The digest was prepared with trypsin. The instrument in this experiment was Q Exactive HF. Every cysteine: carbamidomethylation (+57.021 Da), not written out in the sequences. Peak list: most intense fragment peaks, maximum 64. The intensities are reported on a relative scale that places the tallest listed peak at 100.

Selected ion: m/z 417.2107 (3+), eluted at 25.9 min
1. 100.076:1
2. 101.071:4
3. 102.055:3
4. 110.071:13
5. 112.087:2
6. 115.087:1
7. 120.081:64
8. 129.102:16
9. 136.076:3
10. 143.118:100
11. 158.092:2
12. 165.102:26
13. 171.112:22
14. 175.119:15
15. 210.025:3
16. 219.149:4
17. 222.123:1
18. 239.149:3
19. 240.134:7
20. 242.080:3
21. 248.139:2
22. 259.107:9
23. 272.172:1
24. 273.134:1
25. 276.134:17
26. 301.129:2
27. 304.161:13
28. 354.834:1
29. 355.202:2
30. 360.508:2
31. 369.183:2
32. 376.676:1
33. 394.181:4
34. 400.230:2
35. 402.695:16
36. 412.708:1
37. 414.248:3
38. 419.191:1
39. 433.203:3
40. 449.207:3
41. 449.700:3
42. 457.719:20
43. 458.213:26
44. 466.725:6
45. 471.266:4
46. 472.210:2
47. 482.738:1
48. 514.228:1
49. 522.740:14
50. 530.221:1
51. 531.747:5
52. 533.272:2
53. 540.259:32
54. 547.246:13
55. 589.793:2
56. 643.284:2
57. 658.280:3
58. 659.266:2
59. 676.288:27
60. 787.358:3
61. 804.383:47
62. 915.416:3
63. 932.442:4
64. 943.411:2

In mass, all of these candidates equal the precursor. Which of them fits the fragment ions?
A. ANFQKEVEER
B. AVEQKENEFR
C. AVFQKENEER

Pick C, AVFQKENEER. Matches among the b and y ions: 4 for A, 4 for B and 12 for C.

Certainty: very high, 99%
Annotation:
101.071 → imm. Q
102.055 → imm. E
112.087 → imm. R-NH3
120.081 → imm. F
143.118 → a2
158.092 → y1-NH3
171.112 → b2
175.119 → y1
248.139 → FQ-CO internal
276.134 → FQ internal
304.161 → y2
360.508 → y8³⁺
394.181 → y6-NH3²⁺
402.695 → y6²⁺
433.203 → y3
457.719 → y7-H2O²⁺
458.213 → y7-NH3²⁺
466.725 → y7²⁺
530.221 → y4-NH3
531.747 → y8-NH3²⁺
533.272 → FQKE internal
540.259 → y8²⁺
547.246 → y4
589.793 → y9²⁺
658.280 → y5-H2O
659.266 → y5-NH3
676.288 → y5
787.358 → y6-NH3
804.383 → y6
915.416 → y7-NH3
932.442 → y7